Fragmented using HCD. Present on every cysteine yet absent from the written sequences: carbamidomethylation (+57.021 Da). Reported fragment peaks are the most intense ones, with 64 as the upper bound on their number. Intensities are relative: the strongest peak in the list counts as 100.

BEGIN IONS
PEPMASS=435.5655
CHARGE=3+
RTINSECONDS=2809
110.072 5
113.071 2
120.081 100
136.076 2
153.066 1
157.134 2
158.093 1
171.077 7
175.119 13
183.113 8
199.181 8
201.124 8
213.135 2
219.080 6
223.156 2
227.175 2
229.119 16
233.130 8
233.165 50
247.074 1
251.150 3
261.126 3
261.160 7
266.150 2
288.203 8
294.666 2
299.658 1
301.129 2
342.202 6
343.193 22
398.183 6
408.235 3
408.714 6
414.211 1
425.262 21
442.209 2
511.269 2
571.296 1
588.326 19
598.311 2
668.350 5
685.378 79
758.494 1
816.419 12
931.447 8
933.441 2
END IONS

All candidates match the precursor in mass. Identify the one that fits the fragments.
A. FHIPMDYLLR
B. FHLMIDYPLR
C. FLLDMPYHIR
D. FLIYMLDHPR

FLLDMPYHIR, candidate C. Ion matches (b and y): 2 for A, 2 for B, 12 for C and 4 for D.

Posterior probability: 99%
Fragment assignments:
- y1, 175.119
- y2, 288.203
- y3, 425.262
- y3 2+, 213.135
- y4, 588.326
- y4 2+, 294.666
- y5, 685.378
- y5 2+, 343.193
- y6, 816.419
- y6 2+, 408.714
- y7, 931.447
- b2, 261.160
- y1-NH3, 158.093
- y3-NH3, 408.235
- y4-NH3, 571.296
- y5-NH3, 668.350
- a2, 233.165
- int LL-CO, 199.181
- int LD-CO, 201.124
- int DM-CO, 219.080
- int HI-CO, 223.156
- int LL, 227.175
- int LD, 229.119
- int DM, 247.074
- int HI, 251.150
- int YH, 301.129
- int LLD, 342.202
- int PYH, 398.183
- int YHI, 414.211
- int PYHI, 511.269
- H immonium, 110.072
- F immonium, 120.081
- Y immonium, 136.076